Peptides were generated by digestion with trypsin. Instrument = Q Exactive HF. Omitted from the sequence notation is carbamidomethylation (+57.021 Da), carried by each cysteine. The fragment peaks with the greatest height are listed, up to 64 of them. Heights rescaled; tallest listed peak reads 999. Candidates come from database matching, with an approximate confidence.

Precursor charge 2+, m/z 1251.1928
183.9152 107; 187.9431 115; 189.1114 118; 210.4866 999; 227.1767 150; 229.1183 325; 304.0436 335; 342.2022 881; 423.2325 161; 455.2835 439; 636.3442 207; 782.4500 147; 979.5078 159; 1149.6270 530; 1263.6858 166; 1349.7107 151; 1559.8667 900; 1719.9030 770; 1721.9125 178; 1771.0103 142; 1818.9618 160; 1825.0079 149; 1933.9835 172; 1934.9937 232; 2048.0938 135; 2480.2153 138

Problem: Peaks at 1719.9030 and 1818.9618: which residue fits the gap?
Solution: The gap amounts to 99.0588; the matching residue is valine (V) at residue mass 99.0684.

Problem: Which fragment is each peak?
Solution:
m/z 423.2325: y(3)
m/z 636.3442: y(6)
m/z 979.5078: y(9)
m/z 1149.6270: y(11)
m/z 1349.7107: y(13)
m/z 1559.8667: y(15)
m/z 1719.9030: y(16)
m/z 1818.9618: y(17)
m/z 1933.9835: y(18)
m/z 229.1183: b(2)
m/z 342.2022: b(3)
m/z 455.2835: b(4)
m/z 782.4500: b(7)
m/z 1934.9937: y(18) M+1

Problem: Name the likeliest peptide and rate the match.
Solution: DLLLLDVCPLSLGIETLGGVFTR [0.99]

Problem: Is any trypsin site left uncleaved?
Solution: Count: 0.

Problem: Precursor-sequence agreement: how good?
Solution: The m/z should be 1251.1878 in theory, so the error is +4.0 ppm.